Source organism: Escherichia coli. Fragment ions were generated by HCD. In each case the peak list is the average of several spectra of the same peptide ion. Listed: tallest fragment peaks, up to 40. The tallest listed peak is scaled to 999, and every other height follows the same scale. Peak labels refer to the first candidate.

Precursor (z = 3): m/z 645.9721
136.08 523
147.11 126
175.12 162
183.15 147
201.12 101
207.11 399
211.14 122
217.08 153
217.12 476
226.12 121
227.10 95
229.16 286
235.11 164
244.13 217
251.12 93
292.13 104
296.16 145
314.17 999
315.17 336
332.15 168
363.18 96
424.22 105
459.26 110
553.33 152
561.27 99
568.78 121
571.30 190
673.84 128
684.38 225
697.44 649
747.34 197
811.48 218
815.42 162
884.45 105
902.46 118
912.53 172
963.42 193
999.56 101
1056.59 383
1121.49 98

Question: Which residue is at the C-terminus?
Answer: K, that is, lysine.

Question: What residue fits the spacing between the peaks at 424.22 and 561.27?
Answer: For a gap of 137.05, the match is histidine (H), with residue mass 137.06.

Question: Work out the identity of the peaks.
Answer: 147.11 y1 +K, 424.22 y4 +GGY, 561.27 y5 +H, 747.34 y7 +GE, 963.42 y9 +SE, 1121.49 y11 +SA, 571.30 b4, 684.38 b5 +I, 815.42 b6 +M, 902.46 b7 +S, 884.45 b7-H2O, 136.08 immonium Y

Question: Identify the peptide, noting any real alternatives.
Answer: WRVEIMSASEGEHGGYK
ID confidence: 99%

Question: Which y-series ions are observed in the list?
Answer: y1, y4, y5, y7, y9 and y11.

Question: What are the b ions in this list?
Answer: b4, b5, b6 and b7.

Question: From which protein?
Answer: Peptide chain release factor RF1 (prfA, P0A7I0), residues 144 to 160.

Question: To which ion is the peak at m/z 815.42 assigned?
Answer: Identity of m/z 815.42: b6 - the first 6 residues (WRVEIM), charge 1+.